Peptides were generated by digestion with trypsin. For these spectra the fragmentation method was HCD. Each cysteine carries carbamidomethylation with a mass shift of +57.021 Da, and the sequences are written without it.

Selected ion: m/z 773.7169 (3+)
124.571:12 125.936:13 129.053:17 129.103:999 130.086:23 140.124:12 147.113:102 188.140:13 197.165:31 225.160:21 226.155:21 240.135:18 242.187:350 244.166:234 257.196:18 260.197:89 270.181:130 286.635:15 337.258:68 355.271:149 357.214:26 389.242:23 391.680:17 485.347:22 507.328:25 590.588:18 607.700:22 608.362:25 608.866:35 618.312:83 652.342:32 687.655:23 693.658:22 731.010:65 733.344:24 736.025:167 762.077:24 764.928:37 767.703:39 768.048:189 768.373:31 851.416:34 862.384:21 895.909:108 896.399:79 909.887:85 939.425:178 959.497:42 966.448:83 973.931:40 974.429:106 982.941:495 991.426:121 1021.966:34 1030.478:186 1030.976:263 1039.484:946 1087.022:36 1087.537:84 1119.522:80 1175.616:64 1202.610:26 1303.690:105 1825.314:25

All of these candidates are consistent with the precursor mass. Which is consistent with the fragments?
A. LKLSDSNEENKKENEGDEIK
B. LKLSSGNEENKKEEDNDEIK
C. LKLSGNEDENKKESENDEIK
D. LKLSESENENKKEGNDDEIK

The answer is B.

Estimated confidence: 99%
Fragment matches: 129.103 y1-H2O; 130.086 y1-NH3; 147.113 y1; 225.160 b2-NH3; 242.187 b2; 257.196 int. KK; 260.197 y2; 337.258 b3-H2O; 355.271 b3; 389.242 y3; 618.312 y5; 733.344 y6; 736.025 y19+++; 768.048 prec-NH3+++; 851.416 b15++; 862.384 y7; 895.909 y15++; 939.425 y16++; 973.931 y17-H2O++; 974.429 y17-NH3++; 982.941 y17++; 991.426 y8; 1021.966 b18-NH3++; 1030.478 b18++; 1030.976 y18-NH3++; 1039.484 y18++; 1087.022 b19++; 1119.522 y9